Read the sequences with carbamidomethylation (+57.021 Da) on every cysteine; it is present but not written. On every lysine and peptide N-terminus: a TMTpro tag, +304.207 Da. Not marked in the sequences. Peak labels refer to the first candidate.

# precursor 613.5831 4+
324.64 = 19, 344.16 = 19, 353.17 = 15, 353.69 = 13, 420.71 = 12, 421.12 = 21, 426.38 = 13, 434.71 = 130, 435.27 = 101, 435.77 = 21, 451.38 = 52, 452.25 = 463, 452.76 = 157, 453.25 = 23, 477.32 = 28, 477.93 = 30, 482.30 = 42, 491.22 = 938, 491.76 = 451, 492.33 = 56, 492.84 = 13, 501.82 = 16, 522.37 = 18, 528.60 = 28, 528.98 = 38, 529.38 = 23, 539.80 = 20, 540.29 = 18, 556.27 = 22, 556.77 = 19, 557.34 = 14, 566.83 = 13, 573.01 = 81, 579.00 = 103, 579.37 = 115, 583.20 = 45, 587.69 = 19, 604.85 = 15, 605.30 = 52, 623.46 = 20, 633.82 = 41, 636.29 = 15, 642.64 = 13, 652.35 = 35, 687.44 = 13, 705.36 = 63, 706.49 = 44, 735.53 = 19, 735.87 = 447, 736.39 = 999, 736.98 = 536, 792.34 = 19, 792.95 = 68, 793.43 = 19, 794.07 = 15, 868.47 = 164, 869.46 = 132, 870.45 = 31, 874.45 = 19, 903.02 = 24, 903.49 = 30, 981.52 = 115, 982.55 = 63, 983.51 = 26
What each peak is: 451.38 y1 +K; 623.46 y8++; 736.39 y11++ +PAG; 491.22 y11+++; 705.36 b4; 868.47 b5 +Y; 981.52 b6 +I; 452.76 y10-H2O+++; 982.55 b6 M+1
Rank 1: NQTGYIPAGIEQTGHEK
Conf.: confident, 99%
Chemical formula: C95[13C]14H173N25[15N]4O34 | Mass error: -0.7 ppm | Explained intensity: 41% | Bond coverage: 5 of 16 | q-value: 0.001 | Source protein: Probable cytochrome c oxidase subunit 2 (KY5_2141c, A0A291Q615) | Position in protein: 283-299 | Precursor neutral mass: 2450.303 Da | Residues whose order the peaks leave open: N1-G4, P7-G9, I10-E16

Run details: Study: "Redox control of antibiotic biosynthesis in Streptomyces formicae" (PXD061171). Taxonomy: Streptomyces formicae. The sample: material: whole-cell biomass; medium: SFM agar; time: 5 days growth. Proteins were subjected to digestion with trypsin. Recorded with CID fragmentation (instrument: Orbitrap Eclipse). Expect fragment mass errors of up to 0.5 m/z.